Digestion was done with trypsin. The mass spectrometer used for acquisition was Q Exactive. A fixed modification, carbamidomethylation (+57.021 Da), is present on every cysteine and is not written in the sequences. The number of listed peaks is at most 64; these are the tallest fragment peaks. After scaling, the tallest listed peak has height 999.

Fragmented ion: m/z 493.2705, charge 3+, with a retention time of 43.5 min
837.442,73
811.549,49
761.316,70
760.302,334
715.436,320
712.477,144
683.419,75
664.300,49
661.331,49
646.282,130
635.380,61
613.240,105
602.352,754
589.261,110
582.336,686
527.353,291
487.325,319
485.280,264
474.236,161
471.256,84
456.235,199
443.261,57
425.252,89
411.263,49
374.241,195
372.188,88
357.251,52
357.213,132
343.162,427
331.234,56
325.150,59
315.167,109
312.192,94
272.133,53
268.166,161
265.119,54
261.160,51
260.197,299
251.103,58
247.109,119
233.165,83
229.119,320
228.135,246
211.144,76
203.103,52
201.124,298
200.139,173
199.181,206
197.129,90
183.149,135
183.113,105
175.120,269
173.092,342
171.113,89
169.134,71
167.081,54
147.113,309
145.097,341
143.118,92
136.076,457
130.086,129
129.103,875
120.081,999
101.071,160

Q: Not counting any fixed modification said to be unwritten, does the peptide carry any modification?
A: No.

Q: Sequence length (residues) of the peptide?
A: It has 13 residues.

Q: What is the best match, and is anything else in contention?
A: EYKADGVIDLNLK
Posterior probability: 0.99
Lower-ranked matches: nothing close

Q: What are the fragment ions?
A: 147.113 y1 +K | 260.197 y2 +L | 374.241 y3 +N | 487.325 y4 +L | 602.352 y5 +D | 715.436 y6 +I | 664.300 b6 | 129.103 y1-H2O | 130.086 y1-NH3 | 357.213 y3-NH3 | 474.236 b4-H2O | 589.261 b5-H2O | 646.282 b6-H2O | 265.119 a2 | 315.167 internal KAD | 343.162 internal DLN | 372.188 internal KADG | 136.076 imm. Y

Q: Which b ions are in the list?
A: b6.